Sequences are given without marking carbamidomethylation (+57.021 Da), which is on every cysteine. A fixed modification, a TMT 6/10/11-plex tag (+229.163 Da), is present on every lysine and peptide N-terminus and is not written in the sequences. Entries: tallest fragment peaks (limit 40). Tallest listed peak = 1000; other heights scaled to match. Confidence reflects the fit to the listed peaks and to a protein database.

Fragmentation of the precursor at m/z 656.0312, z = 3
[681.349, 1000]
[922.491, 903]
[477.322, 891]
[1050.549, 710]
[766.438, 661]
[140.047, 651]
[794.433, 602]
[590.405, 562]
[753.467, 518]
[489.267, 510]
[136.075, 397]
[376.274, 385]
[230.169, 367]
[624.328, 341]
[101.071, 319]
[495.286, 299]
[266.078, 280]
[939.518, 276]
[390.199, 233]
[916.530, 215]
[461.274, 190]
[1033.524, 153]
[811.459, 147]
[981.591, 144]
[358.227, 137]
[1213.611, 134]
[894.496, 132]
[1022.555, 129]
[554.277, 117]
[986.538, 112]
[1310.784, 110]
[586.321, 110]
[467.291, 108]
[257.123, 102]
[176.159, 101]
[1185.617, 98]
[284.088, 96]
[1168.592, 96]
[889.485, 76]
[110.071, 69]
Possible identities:
1) QHEGIQQYYITK (almost certain, 99%)
Molecular formula: C84[13C]8H142N20[15N]2O25; Monoisotopic mass: 1965.0726 Da; Mass error: -0.4 ppm; Matched intensity: 74%; Bonds covered: 11 of 11; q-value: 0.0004; From protein: 26S proteasome regulatory subunit 8 (NEMVEDRAFT_v1g196829, A7RGH4); Protein positions: 8-19; Taxon: Nematostella vectensis; Observed mass: 1965.072 Da
Marked peaks:
imm Q 101.071
imm H 110.071
imm Y 136.075
intact tag 230.169
int(QQ) 257.123
b1 358.227
y1 376.274
a2 467.291
y2 477.322
b2 495.286
y3 590.405
b3 624.328
b4 681.349
y4 753.467
a5 766.438
b5 794.433
a6 894.496
y5 916.530
b6 922.491
a7 1022.555
b7-NH3 1033.524
b7 1050.549
a8 1185.617
b8 1213.611

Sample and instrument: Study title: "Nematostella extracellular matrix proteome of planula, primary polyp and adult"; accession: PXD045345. The sample material stems from Nematostella vectensis. Sample conditions: material: decellularized mesoglea (extracellular matrix). The protease here was trypsin. Acquisition instrument: Q Exactive.